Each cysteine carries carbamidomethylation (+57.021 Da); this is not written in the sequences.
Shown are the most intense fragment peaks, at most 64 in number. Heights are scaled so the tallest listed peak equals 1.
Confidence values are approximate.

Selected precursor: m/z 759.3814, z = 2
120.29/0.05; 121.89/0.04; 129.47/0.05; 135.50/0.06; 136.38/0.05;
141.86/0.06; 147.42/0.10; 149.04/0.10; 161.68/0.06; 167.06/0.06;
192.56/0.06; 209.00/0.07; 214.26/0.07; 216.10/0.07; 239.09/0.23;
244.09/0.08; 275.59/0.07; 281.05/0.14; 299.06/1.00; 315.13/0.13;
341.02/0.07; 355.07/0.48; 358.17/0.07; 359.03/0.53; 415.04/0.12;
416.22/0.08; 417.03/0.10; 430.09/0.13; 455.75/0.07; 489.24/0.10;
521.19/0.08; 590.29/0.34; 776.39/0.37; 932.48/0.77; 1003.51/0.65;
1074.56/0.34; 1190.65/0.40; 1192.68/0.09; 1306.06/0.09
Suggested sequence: LSNEAAGVSVTNNNK
Match confidence: high, 90%
Other candidates: none close
Modified residues: none
Elemental formula: C61H104N20O25
Monoisotopic mass: 1516.7481 Da
Precursor mass error: +0.1 ppm
Matched intensity: 37%
Order not fixed by the main ion series: L1-E4, G7-V8, S9-V10, N12-K15
Fragment assignments:
m/z 315.13: NEA internal
m/z 358.17: y3-NH3
m/z 489.24: y4
m/z 590.29: y5
m/z 776.39: y7
m/z 932.48: y9
m/z 1003.51: y10
m/z 1074.56: y11

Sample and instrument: Species in the dataset: Spodoptera frugiperda and Trichoplusia ni. The sample: strain: High Five; material: cells; extract: tryptic peptides, high pH reversed-phase prefractionated; method: MaxQuant Andromeda peak list, HCD FTMS. Digest: trypsin. Fragment m/z values are singly charged equivalents where a charge could be assigned, and as recorded otherwise.